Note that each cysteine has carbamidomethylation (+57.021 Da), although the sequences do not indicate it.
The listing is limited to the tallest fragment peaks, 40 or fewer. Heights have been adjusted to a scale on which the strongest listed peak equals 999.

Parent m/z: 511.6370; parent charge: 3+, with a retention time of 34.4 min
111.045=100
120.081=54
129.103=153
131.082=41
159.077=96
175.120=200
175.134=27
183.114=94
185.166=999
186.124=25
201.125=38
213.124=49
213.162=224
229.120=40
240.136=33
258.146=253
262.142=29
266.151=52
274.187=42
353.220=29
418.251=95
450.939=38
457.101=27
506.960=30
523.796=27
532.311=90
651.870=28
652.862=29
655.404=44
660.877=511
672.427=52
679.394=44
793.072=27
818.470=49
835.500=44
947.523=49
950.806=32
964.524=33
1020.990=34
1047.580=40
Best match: LVSAVVEYGGKRVR
Chance of being right: 0.99
Modified residues: none | Formula: C68H117N21O19 | Calculated mass: 1531.8835 Da | Error: +3.7 ppm | Protein match: Vacuolar protein sorting-associated protein 45 (VPS45, Q9NRW7) | Position in protein: 422-435 | Protein's organism: Homo sapiens
Matched peaks: 131.082 = int. SA-CO, 159.077 = int. SA, 175.120 = y1, 185.166 = a2, 186.124 = int. GK, 201.125 = int. VE-CO, 213.162 = b2, 229.120 = int. VE, 240.136 = int. VSA-H2O, 258.146 = int. VSA, 274.187 = y2, 353.220 = b4-H2O, 418.251 = y7^2, 523.796 = y9-NH3^2, 532.311 = y9^2, 651.870 = y12-H2O^2, 655.404 = y6-NH3, 660.877 = y12^2, 672.427 = y6, 818.470 = y7-NH3, 835.500 = y7, 947.523 = y8-NH3, 964.524 = y8

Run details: The material is from Homo sapiens. Proteins were proteolysed with trypsin. Fragmentation type: HCD.